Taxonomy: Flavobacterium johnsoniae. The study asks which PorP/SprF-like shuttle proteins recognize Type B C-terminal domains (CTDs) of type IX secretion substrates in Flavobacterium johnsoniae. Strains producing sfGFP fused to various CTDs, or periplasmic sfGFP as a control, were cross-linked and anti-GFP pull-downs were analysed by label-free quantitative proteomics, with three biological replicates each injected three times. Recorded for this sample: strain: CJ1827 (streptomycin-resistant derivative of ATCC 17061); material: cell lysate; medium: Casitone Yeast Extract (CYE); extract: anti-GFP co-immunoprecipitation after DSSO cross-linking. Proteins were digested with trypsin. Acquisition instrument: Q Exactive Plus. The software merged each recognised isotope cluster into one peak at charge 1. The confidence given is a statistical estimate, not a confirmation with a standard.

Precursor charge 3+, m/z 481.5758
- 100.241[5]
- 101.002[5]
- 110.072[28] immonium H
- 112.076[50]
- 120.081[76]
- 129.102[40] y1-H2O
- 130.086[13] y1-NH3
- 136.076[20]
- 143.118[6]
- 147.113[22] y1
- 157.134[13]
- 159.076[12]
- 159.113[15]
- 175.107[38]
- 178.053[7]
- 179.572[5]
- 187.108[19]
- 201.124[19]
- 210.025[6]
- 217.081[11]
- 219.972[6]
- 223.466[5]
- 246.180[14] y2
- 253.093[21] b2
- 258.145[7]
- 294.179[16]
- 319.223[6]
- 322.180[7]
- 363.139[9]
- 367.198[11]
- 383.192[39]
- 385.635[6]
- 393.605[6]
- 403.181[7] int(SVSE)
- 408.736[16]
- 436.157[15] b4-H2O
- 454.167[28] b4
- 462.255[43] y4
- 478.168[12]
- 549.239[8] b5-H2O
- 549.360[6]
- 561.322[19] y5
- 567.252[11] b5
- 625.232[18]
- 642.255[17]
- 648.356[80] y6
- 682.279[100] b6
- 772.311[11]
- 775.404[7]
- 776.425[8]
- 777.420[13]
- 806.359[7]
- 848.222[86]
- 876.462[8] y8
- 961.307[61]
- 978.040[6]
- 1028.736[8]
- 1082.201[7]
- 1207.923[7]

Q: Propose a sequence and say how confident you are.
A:
1. HDNSLDISVSEVK | near certain, 99%

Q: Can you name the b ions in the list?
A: b2, b4, b5 and b6.

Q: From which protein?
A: Adhesin domain-containing protein (SAMN05444388_115105, A0A1M5V2C2), residues 308 to 320.

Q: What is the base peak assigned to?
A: The peak at m/z 682.279 is the ion b6, which here means the first 6 residues (HDNSLD), charge 1+.